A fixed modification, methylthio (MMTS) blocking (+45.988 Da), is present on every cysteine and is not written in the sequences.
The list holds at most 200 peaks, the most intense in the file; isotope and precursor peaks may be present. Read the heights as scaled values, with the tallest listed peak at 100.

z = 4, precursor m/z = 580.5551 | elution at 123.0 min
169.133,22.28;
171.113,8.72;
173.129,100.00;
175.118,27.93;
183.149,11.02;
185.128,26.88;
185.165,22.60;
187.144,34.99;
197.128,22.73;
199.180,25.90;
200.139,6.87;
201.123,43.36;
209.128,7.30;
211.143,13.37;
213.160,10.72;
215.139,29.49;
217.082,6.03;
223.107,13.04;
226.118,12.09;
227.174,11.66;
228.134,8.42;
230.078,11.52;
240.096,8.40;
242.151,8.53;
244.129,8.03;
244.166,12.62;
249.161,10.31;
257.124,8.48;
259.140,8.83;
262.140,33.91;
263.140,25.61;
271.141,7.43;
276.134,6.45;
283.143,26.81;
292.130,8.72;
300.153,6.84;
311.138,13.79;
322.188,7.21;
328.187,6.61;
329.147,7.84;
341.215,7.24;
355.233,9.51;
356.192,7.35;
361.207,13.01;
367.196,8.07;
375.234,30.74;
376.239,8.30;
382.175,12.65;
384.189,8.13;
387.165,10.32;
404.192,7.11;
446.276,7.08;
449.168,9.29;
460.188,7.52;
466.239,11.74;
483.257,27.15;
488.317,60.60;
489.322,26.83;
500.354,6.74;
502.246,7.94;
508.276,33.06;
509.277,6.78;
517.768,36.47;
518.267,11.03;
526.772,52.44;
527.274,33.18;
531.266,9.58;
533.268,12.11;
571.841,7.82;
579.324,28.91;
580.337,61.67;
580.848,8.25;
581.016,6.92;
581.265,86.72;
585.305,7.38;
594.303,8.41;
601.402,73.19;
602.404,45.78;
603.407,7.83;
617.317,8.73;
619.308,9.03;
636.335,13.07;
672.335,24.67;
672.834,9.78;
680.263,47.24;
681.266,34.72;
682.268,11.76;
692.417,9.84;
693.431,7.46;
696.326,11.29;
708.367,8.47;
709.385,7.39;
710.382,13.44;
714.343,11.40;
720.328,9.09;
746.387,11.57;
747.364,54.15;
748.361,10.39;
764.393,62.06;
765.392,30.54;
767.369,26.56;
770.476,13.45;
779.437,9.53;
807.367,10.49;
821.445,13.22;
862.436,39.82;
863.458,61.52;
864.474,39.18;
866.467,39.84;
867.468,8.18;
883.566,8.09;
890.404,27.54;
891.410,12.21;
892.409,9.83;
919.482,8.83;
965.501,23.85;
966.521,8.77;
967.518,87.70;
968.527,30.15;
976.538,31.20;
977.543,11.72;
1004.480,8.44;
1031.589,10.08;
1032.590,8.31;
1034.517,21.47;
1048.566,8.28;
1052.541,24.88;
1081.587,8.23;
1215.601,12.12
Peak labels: y6 (764.39) | y7 (863.46) | y6-NH3 (747.36) | b10(2+) (526.77) | y15-NH3(2+) (862.44) | b10-H2O(2+) (517.77) | y2 (262.14) | b10(2+) iso1 (527.27) | y4 (508.28) | y8 (976.54) | y6 iso1 (765.39) | b9(2+) (483.26) | b10 (1052.54) | b12(2+) (672.34) | b9 (965.50) | b10-H2O (1034.52) | y5 (636.34) | y3 (361.21) | b11 (1215.60) | b4 (466.24) | y8 iso1 (977.54) | y6-H2O (746.39) | b10-H2O(2+) iso1 (518.27) | y6-NH3 iso1 (748.36) | b6 (692.42) | b12(2+) iso1 (672.83) | b7 (779.44) | y5-NH3 (619.31) | y2-H2O (244.13) | int. VQQ (356.19) | int. QLV (341.22) | int. QQF (404.19) | b2 (200.14) | y4 iso1 (509.28)
Suggested sequence: KAEHIISGESYQLVQQFVDK
Reliability: 99%
PTMs: none; Calculated monoisotopic mass: 2318.1907 Da; Intensity explained: 30%; Backbone bonds with an ion: 14 of 19; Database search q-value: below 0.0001; Precursor neutral mass: 2318.191 Da

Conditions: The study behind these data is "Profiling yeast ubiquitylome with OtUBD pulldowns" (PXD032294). Sample origin: Saccharomyces cerevisiae. The sample: material: whole cell lysate, affinity pulldown eluate; medium: YPD; time: mid-exponential phase. Proteolytic enzyme: trypsin. Which instrument? Q Exactive.